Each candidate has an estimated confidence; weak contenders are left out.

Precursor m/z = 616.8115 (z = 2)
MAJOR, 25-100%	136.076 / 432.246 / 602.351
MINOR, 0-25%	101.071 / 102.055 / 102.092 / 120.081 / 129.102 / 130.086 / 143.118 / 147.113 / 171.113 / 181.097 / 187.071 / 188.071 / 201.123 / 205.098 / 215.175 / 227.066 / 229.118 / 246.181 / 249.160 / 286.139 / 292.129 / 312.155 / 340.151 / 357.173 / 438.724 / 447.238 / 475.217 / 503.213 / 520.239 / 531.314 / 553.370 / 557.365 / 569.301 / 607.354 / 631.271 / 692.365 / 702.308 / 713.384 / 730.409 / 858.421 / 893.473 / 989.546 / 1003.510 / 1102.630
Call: [-17.0265]-QDIYQAVGEVK (prob. 0.99)
Mods: cyclisation to pyroglutamate on the N-terminus
Formula: C55H85N13O19
Error: -0.0 ppm
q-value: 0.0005
From protein: Potassium voltage-gated channel subfamily B member 2 (Kcnb2, A6H8H5)
Protein's organism: Mus musculus
Residues the ladder does not order: Q1-D2, G8-E9
Fragment matches: {"immonium Q": 101.07, "immonium E": 102.06, "y1-18": 129.10, "y1-17": 130.09, "immonium Y": 136.08, "int. AV-28": 143.12, "y1": 147.11, "int. AV": 171.11, "int. GE": 187.07, "int. DI-28": 201.12, "b2": 227.07, "int. DI": 229.12, "y2": 246.18, "int. VGE": 286.14, "int. YQ": 292.13, "a3": 312.16, "b3": 340.15, "y4": 432.25, "y8-17^2+": 438.72, "y8^2+": 447.24, "a4": 475.22, "b4": 503.21, "int. DIYQ": 520.24, "y5": 531.31, "y6": 602.35, "b5": 631.27, "b6": 702.31, "y7-17": 713.38, "y7": 730.41, "y8": 893.47}

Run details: Sample from Mus musculus. Sample details: material: brain. The enzyme used for digestion was trypsin. MS instrument: Q Exactive.